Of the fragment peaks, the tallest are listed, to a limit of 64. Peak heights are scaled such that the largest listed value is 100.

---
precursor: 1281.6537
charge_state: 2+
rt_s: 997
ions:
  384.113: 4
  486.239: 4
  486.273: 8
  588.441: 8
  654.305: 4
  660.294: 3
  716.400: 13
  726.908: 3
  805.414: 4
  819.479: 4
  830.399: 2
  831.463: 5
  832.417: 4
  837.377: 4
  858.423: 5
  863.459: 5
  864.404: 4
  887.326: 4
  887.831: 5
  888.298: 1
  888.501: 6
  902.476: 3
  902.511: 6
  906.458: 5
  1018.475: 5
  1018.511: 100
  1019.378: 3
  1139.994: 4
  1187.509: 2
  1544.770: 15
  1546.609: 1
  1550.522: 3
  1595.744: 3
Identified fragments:
b9: 1018.51
y12: 1544.77
Sequence: AM[+15.9949]VVYDLPLNEVVFDFYDRLK
Confidence in the match: outside chance, 30%
Other candidates: FGIMLREVATGQERELAPSWDR via the M+1 peak - outside chance, 20%; something unlisted - uncertain, 50%
More than one peptide fits the precursor and some of the fragments.

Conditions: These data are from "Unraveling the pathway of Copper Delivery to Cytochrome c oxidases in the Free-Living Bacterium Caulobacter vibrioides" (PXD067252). Taxonomy: Caulobacter vibrioides NA1000. Sample details: strain: NA1000; material: whole cells. The proteins underwent trypsin digestion. Acquisition was done on timsTOF Pro.